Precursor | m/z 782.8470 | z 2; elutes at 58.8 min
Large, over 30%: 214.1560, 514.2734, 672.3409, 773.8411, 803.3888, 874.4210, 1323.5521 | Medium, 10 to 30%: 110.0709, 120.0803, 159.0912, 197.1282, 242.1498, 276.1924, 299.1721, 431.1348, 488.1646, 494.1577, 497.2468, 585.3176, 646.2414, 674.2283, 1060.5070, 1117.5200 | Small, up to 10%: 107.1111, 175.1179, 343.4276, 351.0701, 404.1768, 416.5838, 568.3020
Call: QLGC[Methylthio]GWAMSAPGNAR (99%)
Mods: methylthio (MMTS) blocking on C4 | Formula: C64H101N21O19S3 | Monoisotopic mass: 1563.6745 Da | Error: +3.2 ppm | Backbone bonds with an ion: 10 of 14 | Source protein: Scavenger receptor cysteine-rich domain-containing protein DMBT1 (DMBT1, Q9UGM3) | Organism: Homo sapiens | Neutral mass: 1563.679 Da
Annotation: imm(W) = 159.09, y1+ = 175.12, a2+ = 214.16, b2+ = 242.15, b3+ = 299.17, b4-NH3+ = 431.13, b5-NH3+ = 488.16, y5-NH3+ = 497.25, y5+ = 514.27, y6+ = 585.32, y7+ = 672.34, prec-H2O++ = 773.84, y8+ = 803.39, y9+ = 874.42, y10+ = 1060.51, y11+ = 1117.52, y13+ = 1323.55

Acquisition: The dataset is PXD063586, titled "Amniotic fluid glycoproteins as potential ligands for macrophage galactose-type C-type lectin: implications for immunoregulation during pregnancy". The biological source of the sample is Homo sapiens. Sample conditions: material: amniotic fluid. The proteins underwent trypsin digestion. These spectra were measured on Orbitrap Exploris 480.